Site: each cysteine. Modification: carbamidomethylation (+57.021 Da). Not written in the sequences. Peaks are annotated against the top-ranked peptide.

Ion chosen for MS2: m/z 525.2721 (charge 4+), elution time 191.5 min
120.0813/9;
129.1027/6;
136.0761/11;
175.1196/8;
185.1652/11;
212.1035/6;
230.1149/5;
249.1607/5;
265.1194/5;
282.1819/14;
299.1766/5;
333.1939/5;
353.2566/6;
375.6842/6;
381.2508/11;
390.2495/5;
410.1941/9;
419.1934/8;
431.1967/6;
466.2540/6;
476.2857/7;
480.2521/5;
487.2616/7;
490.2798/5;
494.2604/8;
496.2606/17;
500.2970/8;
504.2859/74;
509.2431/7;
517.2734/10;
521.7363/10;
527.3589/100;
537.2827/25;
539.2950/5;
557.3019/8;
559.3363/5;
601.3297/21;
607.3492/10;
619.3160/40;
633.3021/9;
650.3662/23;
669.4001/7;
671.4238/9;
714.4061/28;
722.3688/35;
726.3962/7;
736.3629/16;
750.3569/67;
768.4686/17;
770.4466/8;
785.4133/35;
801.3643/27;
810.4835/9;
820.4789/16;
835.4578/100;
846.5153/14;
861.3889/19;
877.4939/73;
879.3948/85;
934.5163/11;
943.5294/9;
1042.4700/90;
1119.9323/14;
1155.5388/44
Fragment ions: 175.1196 (y1), 390.2495 (y3), 619.3160 (y5), 750.3569 (y6), 375.6842 (y6²⁺), 879.3948 (y7), 1042.4700 (y8), 521.7363 (y8²⁺), 1155.5388 (y9), 504.2859 (b4), 601.3297 (b5), 714.4061 (b6), 943.5294 (b8), 861.3889 (y7-H2O), 431.1967 (y7-H2O²⁺), 633.3021 (y10-H2O²⁺), 487.2616 (b4-NH3), 476.2857 (a4), 212.1035 (internal TQ-H2O), 230.1149 (internal TQ), 120.0813 (immonium F), 136.0761 (immonium Y)
Matches: {"KLDFPLTQLYEMDNSKR": "high"}
Modified residues: none; Formula: C93H148N24O29S; Monoisotopic mass: 2097.0565 Da; Mass error: +1.3 ppm; Explained intensity: 44%; Cleavages seen: 10 of 16; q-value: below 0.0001; From protein: CAAX prenyl protease (TGRH88_000210, A0A7J6KF13); Precursor neutral mass: 2097.059 Da

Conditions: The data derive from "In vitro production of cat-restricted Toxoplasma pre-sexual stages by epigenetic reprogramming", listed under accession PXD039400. Species in the dataset: Homo sapiens and Toxoplasma gondii RH. Conditions of this sample: strain: RH AP2XII-1 mAID / AP2XI-2 mAID; material: infected human foreskin fibroblast cells; genotype: AP2XII-1 and AP2XI-2 conditional double knockdown (auxin-inducible degron); treatment: indole-3-acetic acid (AP2 depletion); time: 48 h; medium: DMEM with 10% fetal bovine serum. The peptides come from proteins digested with trypsin. The measurements were made on Q Exactive HF.